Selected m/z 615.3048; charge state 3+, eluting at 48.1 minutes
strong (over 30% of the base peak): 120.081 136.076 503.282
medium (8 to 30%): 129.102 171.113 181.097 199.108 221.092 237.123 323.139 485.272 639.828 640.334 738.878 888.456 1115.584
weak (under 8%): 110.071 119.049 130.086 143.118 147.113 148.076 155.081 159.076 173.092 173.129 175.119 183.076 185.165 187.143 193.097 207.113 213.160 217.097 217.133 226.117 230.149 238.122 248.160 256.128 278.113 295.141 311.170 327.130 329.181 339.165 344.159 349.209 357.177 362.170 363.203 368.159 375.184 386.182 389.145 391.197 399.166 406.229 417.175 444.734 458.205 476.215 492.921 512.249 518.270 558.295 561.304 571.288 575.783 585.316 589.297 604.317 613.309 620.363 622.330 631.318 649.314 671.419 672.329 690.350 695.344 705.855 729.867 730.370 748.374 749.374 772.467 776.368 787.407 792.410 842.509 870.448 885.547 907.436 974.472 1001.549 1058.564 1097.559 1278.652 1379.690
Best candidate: YGFPTYGGITFHPGTTK (high, 99%)
PTMs: none
Molecular formula: C88H122N20O24
Theoretical neutral mass: 1842.8941 Da
Cleavages seen: 15 of 16
Protein match: Nuclear factor NF-kappa-B p105 subunit (NFKB1, P19838)
Position in protein: 409-425
Organism: Homo sapiens
Peak assignments: [(110.071, "imm. H"), (120.081, "imm. F"), (129.102, "y1-H2O"), (130.086, "y1-NH3"), (136.076, "imm. Y"), (143.118, "internal GI-CO"), (147.113, "y1"), (155.081, "internal PG"), (159.076, "internal GT"), (171.113, "internal GI"), (181.097, "internal PT-H2O"), (193.097, "a2"), (199.108, "internal PT"), (221.092, "b2"), (230.149, "y2-H2O"), (248.160, "y2"), (256.128, "internal PGT"), (278.113, "internal YGG"), (329.181, "internal GGIT"), (344.159, "internal PTY-H2O"), (349.209, "y3"), (357.177, "internal PGTT"), (362.170, "internal PTY"), (368.159, "b3"), (386.182, "internal TFH"), (391.197, "internal YGGI"), (406.229, "y4"), (444.734, "y8^2"), (476.215, "internal PTYGG"), (485.272, "y5-H2O"), (492.921, "y14^3"), (503.282, "y5"), (558.295, "y11^2"), (589.297, "internal PTYGGI"), (622.330, "y6-H2O"), (631.318, "y12-NH3^2"), (639.828, "y12^2"), (640.334, "y6"), (690.350, "y13^2"), (729.867, "y14-H2O^2"), (730.370, "y14-NH3^2"), (738.878, "y14^2"), (787.407, "y7"), (870.448, "y8-H2O"), (888.456, "y8"), (1001.549, "y9"), (1058.564, "y10"), (1115.584, "y11"), (1278.652, "y12"), (1379.690, "y13")]

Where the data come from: Origin (species): Homo sapiens. Tandem mass spectra were obtained by HCD.